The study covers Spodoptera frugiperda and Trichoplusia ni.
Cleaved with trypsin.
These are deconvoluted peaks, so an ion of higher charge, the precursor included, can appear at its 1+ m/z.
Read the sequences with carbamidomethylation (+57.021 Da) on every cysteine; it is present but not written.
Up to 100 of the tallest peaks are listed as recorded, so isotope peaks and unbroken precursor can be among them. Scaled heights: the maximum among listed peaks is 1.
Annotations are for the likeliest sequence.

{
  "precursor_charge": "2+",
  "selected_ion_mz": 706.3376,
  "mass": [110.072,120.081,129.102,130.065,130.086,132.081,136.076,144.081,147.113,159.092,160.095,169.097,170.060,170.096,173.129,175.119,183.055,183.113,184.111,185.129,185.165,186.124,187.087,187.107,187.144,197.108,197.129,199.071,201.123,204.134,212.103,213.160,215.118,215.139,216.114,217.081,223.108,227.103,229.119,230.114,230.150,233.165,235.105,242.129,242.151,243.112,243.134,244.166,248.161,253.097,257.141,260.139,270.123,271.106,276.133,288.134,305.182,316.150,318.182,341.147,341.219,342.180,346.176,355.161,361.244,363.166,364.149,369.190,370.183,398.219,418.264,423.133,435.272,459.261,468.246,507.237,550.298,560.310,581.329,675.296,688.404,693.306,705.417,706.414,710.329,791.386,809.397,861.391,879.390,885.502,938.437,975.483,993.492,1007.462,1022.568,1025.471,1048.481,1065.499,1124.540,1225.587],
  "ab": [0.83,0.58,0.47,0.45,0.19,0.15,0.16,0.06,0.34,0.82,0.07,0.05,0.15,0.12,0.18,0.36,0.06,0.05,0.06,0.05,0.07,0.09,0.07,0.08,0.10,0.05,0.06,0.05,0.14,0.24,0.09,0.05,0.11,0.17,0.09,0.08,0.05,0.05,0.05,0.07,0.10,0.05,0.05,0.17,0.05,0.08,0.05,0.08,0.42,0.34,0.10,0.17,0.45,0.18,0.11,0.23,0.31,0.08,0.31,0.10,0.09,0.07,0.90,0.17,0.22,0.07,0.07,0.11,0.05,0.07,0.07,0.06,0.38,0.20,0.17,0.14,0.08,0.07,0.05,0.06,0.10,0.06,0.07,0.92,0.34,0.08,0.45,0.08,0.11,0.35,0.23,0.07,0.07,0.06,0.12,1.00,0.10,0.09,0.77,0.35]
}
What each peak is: 120.081 imm(F); 159.092 imm(W); 160.095 imm(W) iso1; 175.119 y1; 260.139 a2; 270.123 b2-18; 288.134 b2; 316.150 int(VSE); 369.190 b3-18; 423.133 int(CDF); 435.272 y3; 550.298 y4; 693.306 y5-17; 710.329 y5; 791.386 y6-18; 809.397 y6; 938.437 y7; 1007.462 y8-18; 1025.471 y8; 1124.540 y9; 1225.587 y10
Possible identities: {"WTVSEVCDFIR": 0.99}
Chemical formula: C63H94N16O19S; Theoretical neutral mass: 1410.6602 Da; Matched intensity: 36%; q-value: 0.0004; Neutral mass: 1410.661 Da